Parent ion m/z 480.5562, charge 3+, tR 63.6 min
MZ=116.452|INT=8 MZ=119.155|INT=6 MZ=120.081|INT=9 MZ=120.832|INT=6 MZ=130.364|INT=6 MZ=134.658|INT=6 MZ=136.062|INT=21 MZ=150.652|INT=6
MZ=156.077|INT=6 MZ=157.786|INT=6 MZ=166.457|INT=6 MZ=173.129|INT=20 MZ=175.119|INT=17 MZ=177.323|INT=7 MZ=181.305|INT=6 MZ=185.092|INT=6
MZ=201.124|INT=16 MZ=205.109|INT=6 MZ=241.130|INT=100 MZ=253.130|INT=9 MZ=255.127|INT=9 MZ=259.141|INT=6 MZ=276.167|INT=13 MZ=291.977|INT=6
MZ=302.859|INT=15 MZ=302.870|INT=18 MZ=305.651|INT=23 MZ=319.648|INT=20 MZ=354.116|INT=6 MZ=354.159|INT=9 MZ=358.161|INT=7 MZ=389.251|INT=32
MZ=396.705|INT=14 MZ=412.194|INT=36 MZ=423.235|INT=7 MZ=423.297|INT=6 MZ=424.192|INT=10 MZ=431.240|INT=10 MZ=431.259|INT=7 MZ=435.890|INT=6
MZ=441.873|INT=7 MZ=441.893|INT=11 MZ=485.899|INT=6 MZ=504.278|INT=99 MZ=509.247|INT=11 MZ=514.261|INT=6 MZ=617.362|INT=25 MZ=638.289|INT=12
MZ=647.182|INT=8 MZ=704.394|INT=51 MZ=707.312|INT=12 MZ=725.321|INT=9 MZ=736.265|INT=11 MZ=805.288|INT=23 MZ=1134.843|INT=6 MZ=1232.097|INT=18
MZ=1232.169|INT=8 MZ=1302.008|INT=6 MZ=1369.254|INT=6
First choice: DRAS[Phospho]PESLDLTR
Confidence: 99%
Modifications: phosphorylation on S4
Molecular formula: C55H95N18O25P
Calculated mass: 1438.6453 Da
Intensity explained: 47%
Cleavages seen: 6 of 11
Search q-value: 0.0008
From protein: Prospero homeobox protein 1 (PROX1, Q92786)
Residues the ladder does not order: D1-E6
Peak assignments:
y4+ 504.278
y6+ 704.394
b4-H3PO4+ 412.194
y3+ 389.251
y5+ 617.362
b7-H2O+ 805.288
b6-H3PO4++ 319.648
internal SL-CO 173.129
y1+ 175.119
internal SL 201.124
y2+ 276.167
b6-H3PO4+ 638.289
b6+ 736.265
b5-H3PO4+ 509.247
b5-H3PO4++ 255.127
b7-H3PO4+ 725.321
y2-NH3+ 259.141

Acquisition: The sample was prepared from Homo sapiens. Conditions of this sample: material: brain tissue, entorhinal cortex; clinical group: Alzheimer's disease (Braak stage III-IV); extract: Fe(III)-IMAC phosphopeptide enrichment. Digested with trypsin. MS/MS on Q Exactive HF, fragmentation by HCD.